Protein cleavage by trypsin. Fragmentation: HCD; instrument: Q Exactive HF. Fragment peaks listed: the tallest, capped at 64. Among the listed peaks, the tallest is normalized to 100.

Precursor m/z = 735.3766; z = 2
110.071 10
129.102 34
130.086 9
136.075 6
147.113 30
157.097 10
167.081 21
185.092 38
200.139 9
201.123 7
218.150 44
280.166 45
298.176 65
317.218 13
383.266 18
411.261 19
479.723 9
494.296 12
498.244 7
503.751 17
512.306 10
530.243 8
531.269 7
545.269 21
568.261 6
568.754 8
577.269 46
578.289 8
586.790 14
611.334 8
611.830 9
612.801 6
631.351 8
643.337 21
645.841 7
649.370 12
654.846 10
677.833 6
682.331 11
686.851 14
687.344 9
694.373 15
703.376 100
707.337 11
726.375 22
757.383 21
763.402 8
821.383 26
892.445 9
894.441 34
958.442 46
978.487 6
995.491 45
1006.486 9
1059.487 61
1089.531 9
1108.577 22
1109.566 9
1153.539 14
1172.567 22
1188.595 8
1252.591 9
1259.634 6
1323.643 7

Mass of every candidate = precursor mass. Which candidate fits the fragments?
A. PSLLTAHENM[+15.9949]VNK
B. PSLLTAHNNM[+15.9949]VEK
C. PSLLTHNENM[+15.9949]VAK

Pick C, PSLLTHNENM[+15.9949]VAK.

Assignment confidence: almost certain
Annotated peaks: 110.071: imm(H), 129.102: y1-18, 130.086: y1-17, 147.113: y1, 157.097: a2, 167.081: b2-18, 185.092: b2, 200.139: y2-18, 201.123: y2-17, 218.150: y2, 280.166: b3-18, 298.176: b3, 317.218: y3, 383.266: a4, 411.261: b4, 479.723: y8^2+, 494.296: b5-18, 503.751: b9^2+, 512.306: b5, 530.243: y9^2+, 568.261: b10-18^2+, 568.754: b10-17^2+, 577.269: b10^2+, 578.289: y5, 586.790: y10^2+, 611.334: y11-64^2+, 611.830: y11-64^2+ iso1, 631.351: b6-18, 643.337: y11^2+, 649.370: b6, 654.846: y12-64^2+, 677.833: y12-18^2+, 686.851: y12^2+, 703.376: p-64^2+, 707.337: y6, 726.375: p-18^2+, 757.383: y7-64, 763.402: b7, 821.383: y7, 892.445: b8, 894.441: y8-64, 958.442: y8, 995.491: y9-64, 1006.486: b9, 1059.487: y9, 1089.531: b10-64, 1108.577: y10-64, 1153.539: b10, 1172.567: y10, 1188.595: b11-64, 1252.591: b11, 1259.634: b12-64, 1323.643: b12